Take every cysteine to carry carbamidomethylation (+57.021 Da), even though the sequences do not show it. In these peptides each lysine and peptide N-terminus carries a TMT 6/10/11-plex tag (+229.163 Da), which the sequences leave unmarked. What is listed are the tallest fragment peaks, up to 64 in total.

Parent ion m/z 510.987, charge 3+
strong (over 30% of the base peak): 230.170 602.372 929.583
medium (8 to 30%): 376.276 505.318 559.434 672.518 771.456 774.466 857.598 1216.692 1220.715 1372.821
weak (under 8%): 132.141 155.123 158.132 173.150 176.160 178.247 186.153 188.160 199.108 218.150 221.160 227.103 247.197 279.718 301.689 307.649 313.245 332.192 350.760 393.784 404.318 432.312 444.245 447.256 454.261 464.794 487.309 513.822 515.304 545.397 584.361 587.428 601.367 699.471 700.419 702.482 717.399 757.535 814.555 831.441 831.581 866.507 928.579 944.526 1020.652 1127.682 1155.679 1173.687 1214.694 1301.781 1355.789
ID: KLGGDPEK, very strong
PTMs: only the fixed ones
Elemental formula: C60[13C]12H122N13[15N]3O19
Theoretical neutral mass: 1529.9386 Da
Backbone bonds with an ion: 7 of 7
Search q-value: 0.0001
Protein: Cytoplasmic aconitate hydratase (ACO1, P21399)
Residues: 106-113
Neutral mass: 1529.939 Da
Residues the ladder does not order: none
Peaks accounted for:
b5 929.583
y3 602.372
whole tag 230.170
y1 376.276
a1 559.434
y2 505.318
a2 672.518
b3 757.535
b1 587.428
y6 831.441
y7 944.526
b4 814.555
b7 1155.679
a7 1127.682
y3²⁺ 301.689
b2²⁺ 350.760
int PE-CO 199.108
int PE 227.103
b6²⁺ 513.822
y4 717.399
y3-H2O 584.361
y2-H2O 487.309

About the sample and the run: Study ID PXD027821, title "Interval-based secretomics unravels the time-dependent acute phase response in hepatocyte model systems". Derived from Homo sapiens. Sample details: material: secretome (cell culture supernatant). Protein digestion was performed with trypsin. The peptides were measured on Q Exactive.